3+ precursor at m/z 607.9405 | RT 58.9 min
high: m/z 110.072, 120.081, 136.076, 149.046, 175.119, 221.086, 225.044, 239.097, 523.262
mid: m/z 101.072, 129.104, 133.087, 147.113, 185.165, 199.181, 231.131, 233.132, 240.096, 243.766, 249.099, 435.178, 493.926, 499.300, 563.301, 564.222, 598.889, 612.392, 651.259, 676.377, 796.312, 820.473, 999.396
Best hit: [Gln->pyro-Glu]-QHWESYGQM[Oxidation]LLM[Oxidation]QR [99%]
Molecular formula: C79H116N22O24S2
Precursor error: +1.2 ppm
Explained intensity: 45%
Species: Saccharomyces cerevisiae
Measured neutral mass: 1820.800 Da
What each peak is: 101.072 -> immonium Q; 110.072 -> immonium H; 136.076 -> immonium Y; 175.119 -> y1+; 249.099 -> b2+; 435.178 -> b3+; 499.300 -> y4-CH4SO+; 563.301 -> y4+; 564.222 -> b4+; 651.259 -> b5+; 676.377 -> y5+; 796.312 -> b6-H2O+; 999.396 -> b8+

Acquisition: The sample under study is from Saccharomyces cerevisiae. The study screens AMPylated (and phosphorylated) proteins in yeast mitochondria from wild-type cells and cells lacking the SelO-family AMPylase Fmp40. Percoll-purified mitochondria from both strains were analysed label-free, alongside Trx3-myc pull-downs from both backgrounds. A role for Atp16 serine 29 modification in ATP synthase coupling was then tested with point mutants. Experimental condition: material: mitochondria; genotype: wild type; method: Orbitrap Exploris 480, DDA positive mode. Peptides were generated by digestion with trypsin. The fragments were produced by HCD.